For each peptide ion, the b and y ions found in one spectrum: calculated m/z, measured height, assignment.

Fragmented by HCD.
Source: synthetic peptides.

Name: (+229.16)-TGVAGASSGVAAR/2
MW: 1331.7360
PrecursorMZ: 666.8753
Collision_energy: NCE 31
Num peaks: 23
175.119 86 y1
246.156 9 y2
317.193 8 y3
331.218 50 b1
388.239 35 b2
473.283 7 y5
487.308 81 b3
558.345 44 b4
560.315 8 y6
615.366 19 b5
647.347 19 y7
686.403 31 b6
718.384 11 y8
773.435 16 b7
775.406 67 y9
846.443 100 y10
860.468 13 b8
917.489 54 b9
945.511 18 y11
1002.533 92 y12
1016.557 46 b10
1087.594 43 b11
1158.632 51 b12

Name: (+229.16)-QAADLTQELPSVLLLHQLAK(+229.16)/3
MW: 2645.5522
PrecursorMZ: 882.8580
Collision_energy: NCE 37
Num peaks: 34
358.229 19 b1
376.276 72 y1
413.261 40 y5²⁺
429.266 13 b2
447.313 60 y2
469.803 6 y6²⁺
500.303 13 b3
526.345 4 y7²⁺
560.397 70 y3
582.887 6 y8²⁺
615.330 57 b4
632.421 6 y9²⁺
688.456 87 y4
724.464 25 y11²⁺
728.414 47 b5
825.514 94 y5
829.462 51 b6
938.598 40 y6
957.520 26 b7
960.080 4 y15²⁺
980.059 6 b16²⁺
1044.089 9 b17²⁺
1051.682 28 y7
1086.563 89 b8
1164.767 15 y8
1199.647 100 b9
1263.835 4 y9
1350.867 4 y10
1383.732 6 b11
1447.920 34 y11
1482.800 4 b12
1595.884 6 b13
1708.968 4 b14
1822.052 4 b15

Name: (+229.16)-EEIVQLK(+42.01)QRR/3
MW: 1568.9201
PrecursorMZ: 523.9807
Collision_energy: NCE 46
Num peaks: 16
175.119 31 y1
230.143 1 y3²⁺
315.196 2 y4²⁺
331.220 9 y2
359.213 26 b1
459.279 2 y3
485.301 1 y7²⁺
488.255 100 b2
541.843 2 y8²⁺
601.339 47 b3
606.365 2 y9²⁺
629.384 1 y4
698.411 2 b9²⁺
700.408 15 b4
742.468 1 y5
828.466 6 b5

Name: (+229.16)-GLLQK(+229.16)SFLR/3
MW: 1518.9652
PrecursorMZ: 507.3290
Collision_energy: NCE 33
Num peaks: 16
175.119 100 y1
287.192 5 b1
288.203 4 y2
400.276 14 b2
435.271 2 y3
440.284 4 y5²⁺
499.842 46 b5²⁺
504.314 8 y6²⁺
513.360 14 b3
522.303 7 y4
543.358 61 b6²⁺
560.856 12 y7²⁺
616.892 90 b7²⁺
617.398 57 y8²⁺
641.418 4 b4
673.434 67 b8²⁺

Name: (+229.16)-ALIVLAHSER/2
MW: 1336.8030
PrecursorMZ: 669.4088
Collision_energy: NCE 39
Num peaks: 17
175.119 87 y1
301.207 100 b1
304.162 11 y2
391.194 17 y3
414.291 86 b2
517.832 20 b8²⁺
527.375 80 b3
528.253 19 y4
582.353 7 b9²⁺
599.290 21 y5
626.444 89 b4
712.374 28 y6
739.528 66 b5
810.565 81 b6
811.442 37 y7
924.526 40 y8
1037.610 41 y9

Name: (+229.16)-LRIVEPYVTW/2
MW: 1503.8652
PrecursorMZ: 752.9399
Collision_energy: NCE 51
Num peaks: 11
205.097 100 y1
306.145 31 y2
343.254 93 b1
420.779 59 b5²⁺
469.305 86 b6²⁺
499.355 100 b2
612.439 31 b3
711.508 28 b4
840.550 55 b5
937.603 7 b6
1100.667 7 b7

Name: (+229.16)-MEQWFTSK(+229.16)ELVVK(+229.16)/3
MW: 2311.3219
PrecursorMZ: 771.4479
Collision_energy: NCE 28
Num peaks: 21
361.211 39 b1
376.276 92 y1
475.344 84 y2
490.253 45 b2
574.413 50 y3
587.402 25 y6²⁺
618.312 31 b3
630.918 48 y7²⁺
687.497 55 y4
748.902 86 b8²⁺
754.976 63 y9²⁺
804.391 24 b4
813.424 100 b9²⁺
816.539 23 y5
848.016 52 y10²⁺
869.966 81 b10²⁺
912.045 60 y11²⁺
919.500 86 b11²⁺
951.460 19 b5
969.034 51 b12²⁺
976.567 43 y12²⁺

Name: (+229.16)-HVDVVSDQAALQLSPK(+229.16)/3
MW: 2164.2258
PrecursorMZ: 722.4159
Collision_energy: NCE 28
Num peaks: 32
237.168 3 y2²⁺
280.684 1 y3²⁺
340.700 2 b4²⁺
376.276 11 y1
390.234 2 b5²⁺
401.255 2 y5²⁺
433.750 2 b6²⁺
457.797 1 y6²⁺
466.298 2 b2
473.328 78 y2
491.264 7 b7²⁺
555.293 48 b8²⁺
560.361 70 y3
581.324 4 b3
590.812 100 b9²⁺
626.330 85 b10²⁺
673.445 37 y4
680.393 6 b4
682.872 18 b11²⁺
746.901 19 b12²⁺
779.461 13 b5
801.503 20 y5
803.444 14 b13²⁺
846.960 2 b14²⁺
866.493 3 b6
914.587 7 y6
981.520 6 b7
985.624 3 y7
1109.579 4 b8
1180.616 6 b9
1251.653 10 b10
1364.737 6 b11

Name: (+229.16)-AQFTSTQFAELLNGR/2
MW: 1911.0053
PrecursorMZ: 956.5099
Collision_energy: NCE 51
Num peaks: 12
175.119 48 y1
232.140 50 y2
301.207 100 b1
346.183 6 y3
429.266 87 b2
459.267 7 y4
572.352 7 y5
576.334 39 b3
677.382 26 b4
764.414 15 b5
865.462 7 b6
993.520 6 b7

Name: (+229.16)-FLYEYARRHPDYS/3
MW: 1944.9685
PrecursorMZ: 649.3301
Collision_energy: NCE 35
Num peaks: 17
106.050 6 y1
269.113 31 y2
377.239 44 b1
481.193 62 y4
490.323 75 b2
582.781 100 y9²⁺
586.819 25 b7²⁺
618.252 19 y5
653.386 62 b3
664.869 44 b8²⁺
728.834 6 y11²⁺
733.399 12 b9²⁺
774.353 12 y6
782.429 94 b4
785.376 19 y12²⁺
945.492 12 b5
1016.529 6 b6

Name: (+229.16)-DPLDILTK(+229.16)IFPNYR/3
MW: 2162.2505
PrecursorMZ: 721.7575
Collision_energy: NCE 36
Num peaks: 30
175.119 23 y1
338.182 5 y2
345.197 100 b1
442.250 4 b2
452.225 1 y3
549.278 26 y4
555.334 6 b3
583.848 6 y7²⁺
634.372 13 y8²⁺
670.361 69 b4
677.921 34 b8²⁺
690.914 10 y9²⁺
696.346 20 y5
734.463 28 b9²⁺
747.456 61 y10²⁺
783.445 17 b5
804.969 9 y11²⁺
807.997 29 b10²⁺
809.430 14 y6
861.511 3 y12²⁺
896.529 7 b6
910.038 89 y13²⁺
913.545 10 b12²⁺
995.077 13 b13²⁺
997.577 5 b7
1166.688 5 y7
1267.736 10 y8
1380.820 4 y9
1493.904 2 y10
1608.931 1 y11

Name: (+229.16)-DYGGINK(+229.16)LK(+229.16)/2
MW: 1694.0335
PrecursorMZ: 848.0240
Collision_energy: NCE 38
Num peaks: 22
345.197 100 b1
376.276 77 y1
480.834 7 y4²⁺
489.360 27 y2
508.260 21 b2
565.282 16 b3
565.887 7 y6²⁺
594.397 4 y7²⁺
603.848 19 b7²⁺
622.303 29 b4
660.390 10 b8²⁺
675.929 69 y8²⁺
735.387 16 b5
846.618 16 y3
849.430 21 b6
960.661 24 y4
1073.745 4 y5
1130.766 7 y6
1187.788 14 y7
1206.688 24 b7
1319.772 11 b8
1350.851 19 y8